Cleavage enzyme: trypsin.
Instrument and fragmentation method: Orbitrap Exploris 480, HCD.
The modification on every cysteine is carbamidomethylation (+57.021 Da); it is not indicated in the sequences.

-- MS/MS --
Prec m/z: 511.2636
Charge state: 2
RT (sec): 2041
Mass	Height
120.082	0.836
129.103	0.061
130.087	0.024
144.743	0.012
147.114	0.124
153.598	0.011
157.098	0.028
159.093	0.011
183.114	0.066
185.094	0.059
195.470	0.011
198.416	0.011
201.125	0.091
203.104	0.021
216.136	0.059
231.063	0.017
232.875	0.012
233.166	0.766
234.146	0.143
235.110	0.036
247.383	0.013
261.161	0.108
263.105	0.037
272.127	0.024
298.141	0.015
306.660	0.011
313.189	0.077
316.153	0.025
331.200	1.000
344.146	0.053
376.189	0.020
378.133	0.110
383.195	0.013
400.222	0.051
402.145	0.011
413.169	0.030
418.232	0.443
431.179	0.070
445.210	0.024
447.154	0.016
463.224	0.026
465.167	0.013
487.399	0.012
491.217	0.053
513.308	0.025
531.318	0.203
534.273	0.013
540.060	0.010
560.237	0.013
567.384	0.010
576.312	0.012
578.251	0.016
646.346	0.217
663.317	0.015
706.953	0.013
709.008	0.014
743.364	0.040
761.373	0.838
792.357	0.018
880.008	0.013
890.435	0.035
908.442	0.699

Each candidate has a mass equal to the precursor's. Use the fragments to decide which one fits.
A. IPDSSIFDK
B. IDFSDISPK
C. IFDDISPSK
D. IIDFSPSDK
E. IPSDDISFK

IFDDISPSK, listed as C.

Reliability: 0.99
Assigned peaks:
imm(F)	120.082
y1-H2O	129.103
y1-NH3	130.087
y1	147.114
int SP-CO	157.098
int IS-H2O	183.114
int SP	185.094
int IS	201.125
y2-H2O	216.136
int DD	231.063
a2	233.166
y2	234.146
int FD-CO	235.110
b2	261.161
int FD	263.105
int SPS	272.127
int DIS-H2O	298.141
y3-H2O	313.189
int DIS	316.153
y3	331.200
int DDI	344.146
b3	376.189
int FDD	378.133
y4-H2O	400.222
y4	418.232
int DDIS	431.179
a4	463.224
b4	491.217
y5-H2O	513.308
y5	531.318
y6	646.346
y7-H2O	743.364
y7	761.373
y8-H2O	890.435
y8	908.442